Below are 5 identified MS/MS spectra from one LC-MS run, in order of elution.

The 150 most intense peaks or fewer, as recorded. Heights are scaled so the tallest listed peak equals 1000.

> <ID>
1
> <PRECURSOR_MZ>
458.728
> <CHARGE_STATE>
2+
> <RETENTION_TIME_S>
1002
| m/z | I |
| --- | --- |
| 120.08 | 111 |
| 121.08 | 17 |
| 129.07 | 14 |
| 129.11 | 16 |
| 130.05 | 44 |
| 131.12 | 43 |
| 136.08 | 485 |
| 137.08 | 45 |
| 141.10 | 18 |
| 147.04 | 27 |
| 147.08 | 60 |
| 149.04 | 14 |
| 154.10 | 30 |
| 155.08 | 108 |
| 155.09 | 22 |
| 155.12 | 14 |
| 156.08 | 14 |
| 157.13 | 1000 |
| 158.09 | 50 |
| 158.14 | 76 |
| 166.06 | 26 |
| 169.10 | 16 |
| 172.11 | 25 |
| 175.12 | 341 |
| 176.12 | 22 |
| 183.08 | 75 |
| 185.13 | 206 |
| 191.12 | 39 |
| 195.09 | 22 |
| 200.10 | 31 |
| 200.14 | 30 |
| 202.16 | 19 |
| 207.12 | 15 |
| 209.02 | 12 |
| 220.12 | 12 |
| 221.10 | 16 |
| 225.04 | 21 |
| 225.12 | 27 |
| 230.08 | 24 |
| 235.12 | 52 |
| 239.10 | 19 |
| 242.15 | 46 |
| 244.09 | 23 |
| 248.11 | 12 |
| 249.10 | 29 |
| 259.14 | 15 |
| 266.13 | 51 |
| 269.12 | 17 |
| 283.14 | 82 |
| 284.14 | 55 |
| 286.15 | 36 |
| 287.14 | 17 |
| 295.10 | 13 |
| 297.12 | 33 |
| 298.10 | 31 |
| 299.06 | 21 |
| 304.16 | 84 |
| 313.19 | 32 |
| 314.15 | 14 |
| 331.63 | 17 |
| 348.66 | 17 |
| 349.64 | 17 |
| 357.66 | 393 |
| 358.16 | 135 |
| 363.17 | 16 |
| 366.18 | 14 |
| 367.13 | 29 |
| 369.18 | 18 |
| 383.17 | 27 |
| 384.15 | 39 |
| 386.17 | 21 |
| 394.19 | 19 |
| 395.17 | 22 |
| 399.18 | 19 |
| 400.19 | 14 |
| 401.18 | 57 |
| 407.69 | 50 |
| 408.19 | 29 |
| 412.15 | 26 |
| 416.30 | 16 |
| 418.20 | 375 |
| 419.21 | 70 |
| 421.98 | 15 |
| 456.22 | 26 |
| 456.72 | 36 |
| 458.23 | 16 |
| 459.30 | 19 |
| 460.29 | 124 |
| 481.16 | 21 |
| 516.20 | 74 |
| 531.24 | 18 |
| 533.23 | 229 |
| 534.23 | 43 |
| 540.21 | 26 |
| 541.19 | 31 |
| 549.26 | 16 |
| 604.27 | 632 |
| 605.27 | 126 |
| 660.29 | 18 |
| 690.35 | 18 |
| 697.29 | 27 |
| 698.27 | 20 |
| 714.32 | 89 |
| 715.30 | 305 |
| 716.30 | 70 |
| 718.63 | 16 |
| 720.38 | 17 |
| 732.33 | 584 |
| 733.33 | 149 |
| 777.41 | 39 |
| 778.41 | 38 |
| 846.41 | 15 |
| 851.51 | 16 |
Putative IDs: {"ALQADNER": 0.99}
Backbone bonds with an ion: 6 of 7
Fragment ions:
- 129.11: immonium R
- 157.13: a2
- 158.09: y1-NH3
- 158.14: a2 isotope
- 172.11: internal QA-CO
- 175.12: y1
- 176.12: y1 isotope
- 185.13: b2
- 200.10: internal QA
- 230.08: internal DN
- 242.15: internal LQ
- 244.09: internal NE
- 286.15: y2-H2O
- 287.14: y2-NH3
- 304.16: y2
- 313.19: b3
- 357.66: y6-H2O++
- 358.16: y6-H2O++ isotope
- 400.19: y3-H2O
- 401.18: y3-NH3
- 418.20: y3
- 419.21: y3 isotope
- 516.20: y4-NH3
- 533.23: y4
- 534.23: y4 isotope
- 604.27: y5
- 605.27: y5 isotope
- 714.32: y6-H2O
- 715.30: y6-NH3
- 732.33: y6
- 733.33: y6 isotope

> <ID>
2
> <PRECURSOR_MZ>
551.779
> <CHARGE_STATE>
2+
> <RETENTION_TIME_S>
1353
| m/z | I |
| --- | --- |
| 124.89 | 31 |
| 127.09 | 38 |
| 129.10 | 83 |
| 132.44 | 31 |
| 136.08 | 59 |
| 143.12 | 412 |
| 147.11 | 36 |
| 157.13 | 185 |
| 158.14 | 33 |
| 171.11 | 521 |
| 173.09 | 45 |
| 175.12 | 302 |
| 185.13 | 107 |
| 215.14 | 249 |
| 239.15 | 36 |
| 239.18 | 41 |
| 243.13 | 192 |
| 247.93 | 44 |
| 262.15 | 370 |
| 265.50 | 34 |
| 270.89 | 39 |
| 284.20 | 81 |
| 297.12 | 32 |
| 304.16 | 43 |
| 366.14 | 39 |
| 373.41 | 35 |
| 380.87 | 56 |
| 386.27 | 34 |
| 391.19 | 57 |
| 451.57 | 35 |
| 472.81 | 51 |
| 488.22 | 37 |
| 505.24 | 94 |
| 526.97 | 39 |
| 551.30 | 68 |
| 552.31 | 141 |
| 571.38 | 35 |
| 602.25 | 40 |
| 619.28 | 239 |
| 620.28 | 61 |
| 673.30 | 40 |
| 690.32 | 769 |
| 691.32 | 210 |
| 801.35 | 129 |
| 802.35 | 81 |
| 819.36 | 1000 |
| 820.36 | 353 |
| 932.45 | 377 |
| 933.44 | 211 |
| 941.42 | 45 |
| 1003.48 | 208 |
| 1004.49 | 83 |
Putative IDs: {"VAIEANNESR": 0.99}
Backbone bonds with an ion: 9 of 9
Fragment ions:
- 143.12: a2
- 157.13: internal AI-CO
- 158.14: internal AI-CO isotope
- 171.11: b2
- 175.12: y1
- 185.13: internal AI
- 215.14: internal IE-CO
- 243.13: internal IE
- 262.15: y2
- 284.20: b3
- 391.19: y3
- 505.24: y4
- 602.25: y5-NH3
- 619.28: y5
- 620.28: y5 isotope
- 690.32: y6
- 691.32: y6 isotope
- 801.35: y7-H2O
- 802.35: y7-H2O isotope
- 819.36: y7
- 820.36: y7 isotope
- 932.45: y8
- 1003.48: y9
- 1004.49: y9 isotope

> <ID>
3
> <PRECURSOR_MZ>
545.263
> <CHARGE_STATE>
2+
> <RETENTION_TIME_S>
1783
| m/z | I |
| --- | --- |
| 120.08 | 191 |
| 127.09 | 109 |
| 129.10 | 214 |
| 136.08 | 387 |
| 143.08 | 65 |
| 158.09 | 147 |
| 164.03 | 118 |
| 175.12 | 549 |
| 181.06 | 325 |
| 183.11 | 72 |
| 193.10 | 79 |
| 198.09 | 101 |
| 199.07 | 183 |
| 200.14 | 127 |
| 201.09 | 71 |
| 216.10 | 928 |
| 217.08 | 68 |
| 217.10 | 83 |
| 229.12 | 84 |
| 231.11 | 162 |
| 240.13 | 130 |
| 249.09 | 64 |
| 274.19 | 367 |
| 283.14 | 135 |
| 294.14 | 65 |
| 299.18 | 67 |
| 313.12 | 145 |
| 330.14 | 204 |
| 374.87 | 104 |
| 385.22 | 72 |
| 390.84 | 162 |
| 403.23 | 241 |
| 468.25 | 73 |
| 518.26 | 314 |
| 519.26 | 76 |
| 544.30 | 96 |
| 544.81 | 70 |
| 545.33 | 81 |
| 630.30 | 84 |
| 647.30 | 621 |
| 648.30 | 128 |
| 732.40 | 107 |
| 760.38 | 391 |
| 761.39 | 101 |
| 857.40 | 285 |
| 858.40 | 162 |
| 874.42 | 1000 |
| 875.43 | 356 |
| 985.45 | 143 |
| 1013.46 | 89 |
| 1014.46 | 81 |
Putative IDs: {"SQNIEDEVR": 0.99}
Backbone bonds with an ion: 7 of 8
Fragment ions:
- 158.09: y1-NH3
- 175.12: y1
- 198.09: b2-H2O
- 199.07: b2-NH3
- 216.10: b2
- 217.10: b2 isotope
- 229.12: internal EV
- 274.19: y2
- 313.12: b3-NH3
- 330.14: b3
- 385.22: y3-H2O
- 403.23: y3
- 518.26: y4
- 647.30: y5
- 648.30: y5 isotope
- 760.38: y6
- 857.40: y7-NH3
- 858.40: y7-NH3 isotope
- 874.42: y7
- 875.43: y7 isotope
- 985.45: y8-NH3

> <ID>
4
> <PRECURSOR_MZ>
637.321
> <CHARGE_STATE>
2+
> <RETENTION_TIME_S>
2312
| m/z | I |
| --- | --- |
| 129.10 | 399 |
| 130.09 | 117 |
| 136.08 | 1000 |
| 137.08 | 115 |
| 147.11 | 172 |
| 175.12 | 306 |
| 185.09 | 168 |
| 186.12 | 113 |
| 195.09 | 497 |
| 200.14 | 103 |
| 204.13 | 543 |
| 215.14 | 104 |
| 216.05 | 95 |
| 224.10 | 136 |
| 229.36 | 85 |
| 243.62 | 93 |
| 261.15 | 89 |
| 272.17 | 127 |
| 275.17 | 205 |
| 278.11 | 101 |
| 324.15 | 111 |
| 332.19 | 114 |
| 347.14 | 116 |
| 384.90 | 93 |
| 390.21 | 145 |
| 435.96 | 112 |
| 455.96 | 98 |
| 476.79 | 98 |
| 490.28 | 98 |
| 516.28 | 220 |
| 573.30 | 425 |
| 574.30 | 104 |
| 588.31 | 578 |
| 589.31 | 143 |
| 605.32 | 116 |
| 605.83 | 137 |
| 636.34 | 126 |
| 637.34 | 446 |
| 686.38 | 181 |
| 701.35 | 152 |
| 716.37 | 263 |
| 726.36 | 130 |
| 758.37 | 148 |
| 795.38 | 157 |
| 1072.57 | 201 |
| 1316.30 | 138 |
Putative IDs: {"HGFM(ox)VLGPSGAGK": 0.99}
Backbone bonds with an ion: 8 of 12
Fragment ions:
- 129.10: y1-H2O
- 130.09: y1-NH3
- 147.11: y1
- 186.12: y2-H2O
- 195.09: b2
- 204.13: y2
- 275.17: y3
- 324.15: b3-H2O
- 332.19: y4
- 516.28: y6
- 573.30: y7
- 574.30: y7 isotope
- 605.32: p-CH4SO++
- 605.83: p-CH4SO++ isotope
- 686.38: y8
- 701.35: b6
- 758.37: b7
- 1072.57: y12-CH4SO

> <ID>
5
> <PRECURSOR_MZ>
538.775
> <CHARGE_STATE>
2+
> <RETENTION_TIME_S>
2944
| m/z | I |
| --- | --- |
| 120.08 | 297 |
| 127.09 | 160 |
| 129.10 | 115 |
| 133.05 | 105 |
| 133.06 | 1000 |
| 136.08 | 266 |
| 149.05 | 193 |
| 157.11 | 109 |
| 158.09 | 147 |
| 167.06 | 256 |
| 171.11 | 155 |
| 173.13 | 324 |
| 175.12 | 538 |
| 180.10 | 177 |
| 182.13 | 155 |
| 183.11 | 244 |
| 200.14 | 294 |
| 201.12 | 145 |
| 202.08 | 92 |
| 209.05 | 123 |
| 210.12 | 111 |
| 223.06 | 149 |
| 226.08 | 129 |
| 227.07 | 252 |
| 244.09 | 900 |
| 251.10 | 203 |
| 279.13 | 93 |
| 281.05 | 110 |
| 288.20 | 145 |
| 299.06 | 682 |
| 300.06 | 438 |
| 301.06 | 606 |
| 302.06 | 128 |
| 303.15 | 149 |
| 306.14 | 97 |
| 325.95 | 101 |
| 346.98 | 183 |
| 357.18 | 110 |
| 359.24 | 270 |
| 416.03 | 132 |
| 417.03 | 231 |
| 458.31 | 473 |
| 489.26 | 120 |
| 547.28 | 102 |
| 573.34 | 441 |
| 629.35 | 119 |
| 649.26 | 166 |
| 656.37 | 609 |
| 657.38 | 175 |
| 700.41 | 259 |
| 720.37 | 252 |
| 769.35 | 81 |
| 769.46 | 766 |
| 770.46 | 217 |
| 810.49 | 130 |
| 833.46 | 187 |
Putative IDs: {"DQLM(ox)DVAIR": 0.99}
Backbone bonds with an ion: 7 of 8
Fragment ions:
- 157.11: y1-H2O
- 158.09: y1-NH3
- 175.12: y1
- 226.08: b2-H2O
- 227.07: b2-NH3
- 244.09: b2
- 288.20: y2
- 357.18: b3
- 359.24: y3
- 458.31: y4
- 573.34: y5
- 656.37: y6-CH4SO
- 657.38: y6-CH4SO isotope
- 720.37: y6
- 769.46: y7-CH4SO
- 770.46: y7-CH4SO isotope
- 833.46: y7

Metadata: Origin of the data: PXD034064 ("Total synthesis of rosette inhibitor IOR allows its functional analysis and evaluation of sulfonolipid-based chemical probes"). enzyme=trypsin.